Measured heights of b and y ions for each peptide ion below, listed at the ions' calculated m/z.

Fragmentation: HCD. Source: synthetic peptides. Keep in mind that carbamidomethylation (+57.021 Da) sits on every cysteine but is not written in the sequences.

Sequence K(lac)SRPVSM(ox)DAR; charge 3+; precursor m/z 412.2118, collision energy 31
175.119 10 y1
181.095 1 y3^2+
222.632 17 b3^2+
246.156 100 y2
254.613 1 y4^2+
271.158 9 b4^2+
288.155 6 b2
298.129 8 y5^2+
320.692 16 b5^2+
361.183 29 y3
364.208 15 b6^2+
396.189 3 y7^2+
437.726 1 b7^2+
444.257 42 b3
474.240 10 y8^2+
495.240 4 b8^2+
508.218 11 y4
517.756 62 y9^2+
541.309 3 b4
595.250 27 y5
640.378 20 b5
694.319 2 y6
727.410 18 b6
791.372 4 y7
989.472 1 b8

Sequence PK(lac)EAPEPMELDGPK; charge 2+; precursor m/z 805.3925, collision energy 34
147.113 4 y1
244.166 7 y2
298.176 67 b2
301.187 40 y3
411.206 1 b7^2+
416.214 14 y4
427.219 63 b3
443.721 1 y8^2+
498.256 37 b4
529.298 15 y5
556.768 2 y10^2+
592.287 2 y11^2+
595.309 2 b5
658.341 10 y6
724.351 7 b6
789.381 3 y7
886.434 62 y8
952.444 1 b8
1015.477 8 y9
1081.487 1 b9
1112.529 100 y10
1183.566 41 y11
1309.598 2 b11
1312.609 35 y12
1512.725 6 y13

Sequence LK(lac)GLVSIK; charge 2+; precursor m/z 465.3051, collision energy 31
147.113 37 y1
260.197 7 y2
314.207 28 b2
347.229 24 y3
371.229 13 b3
408.763 10 y7^2+
446.297 6 y4
484.313 4 b4
559.381 6 y5
583.381 1 b5
616.403 100 y6
670.413 3 b6
783.497 3 b7
816.519 38 y7

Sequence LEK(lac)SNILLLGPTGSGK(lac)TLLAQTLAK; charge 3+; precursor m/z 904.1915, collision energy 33
147.113 86 y1
218.150 49 y2
432.282 34 y4
560.340 29 y5
631.377 64 y6
644.325 34 b5
744.461 54 y7
757.409 37 b6
779.446 79 y15^2+
807.957 62 y16^2+
857.545 53 y8
870.493 54 b7
958.593 100 y9
983.577 54 b8
1302.763 41 y12
1359.784 44 y13
1614.906 29 y16

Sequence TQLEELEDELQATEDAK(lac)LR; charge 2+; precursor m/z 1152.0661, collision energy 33
175.119 27 y1
230.114 100 b2
288.203 13 y2
343.198 36 b3
472.240 18 b4
488.319 17 y3
559.356 68 y4
601.283 20 b5
673.352 3 y11^2+
674.383 27 y5
714.367 13 b6
803.426 23 y6
843.409 7 b7
904.473 54 y7
958.436 4 b8
975.511 91 y8
1087.479 7 b9
1103.569 7 y9
1216.653 6 y10
1345.696 4 y11
1460.723 7 y12
1589.765 4 y13

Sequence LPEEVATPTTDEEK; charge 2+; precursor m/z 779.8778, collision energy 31
147.113 100 y1
211.144 30 b2
276.155 15 y2
340.187 23 b3
405.198 2 y3
469.229 54 b4
621.273 24 y5
722.320 2 y6
723.336 12 y13^2+
740.383 14 b7
819.373 71 y7
837.435 2 b8
920.421 40 y8
991.458 60 y9
1090.526 31 y10
1219.569 17 y11
1348.611 23 y12
1445.664 9 y13

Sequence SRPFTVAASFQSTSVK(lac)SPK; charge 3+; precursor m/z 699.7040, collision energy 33
147.113 20 y1
244.140 10 b2
244.166 37 y2
331.198 55 y3
344.692 7 b6^2+
380.211 25 b7^2+
415.730 14 b8^2+
459.246 6 b9^2+
488.262 4 b4
531.314 35 y4
589.309 16 b5
630.382 17 y5
688.378 44 b6
717.414 41 y6
759.415 43 b7
818.462 39 y7
830.452 46 b8
905.494 100 y8
917.484 64 b9
1033.552 29 y9
1064.552 34 b10
1180.621 9 y10
1192.611 10 b11
1267.653 9 y11

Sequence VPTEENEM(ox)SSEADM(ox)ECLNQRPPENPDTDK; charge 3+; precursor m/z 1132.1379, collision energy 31
147.113 28 y1
197.128 44 b2
262.140 6 y2
363.187 19 y3
427.219 10 b4
556.261 21 b5
575.267 52 y5
584.783 6 y10^2+
648.813 49 y11^2+
689.310 100 y6
705.834 35 y12^2+
762.376 15 y13^2+
799.347 23 b7
915.405 7 y8
946.382 11 b8
1012.458 22 y9
1120.446 18 b10
1240.504 38 b21^2+

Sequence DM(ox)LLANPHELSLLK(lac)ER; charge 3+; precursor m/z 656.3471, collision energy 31
175.119 55 y1
252.642 1 y3^2+
263.070 100 b2
304.162 11 y2
309.184 6 y4^2+
365.727 4 y5^2+
376.154 55 b3
489.238 12 b4
504.278 27 y3
530.306 1 y8^2+
560.275 1 b5
575.782 2 b10^2+
598.835 31 y9^2+
617.362 19 y4
647.362 64 y10^2+
704.383 8 y11^2+
730.446 5 y5
732.382 3 b13^2+
739.902 28 y12^2+
796.444 60 y13^2+
817.478 16 y6
852.986 19 y14^2+
908.429 1 b8
930.562 38 y7
1059.604 29 y8
1196.663 9 y9
1237.588 3 b11
1293.716 29 y10
1478.796 1 y12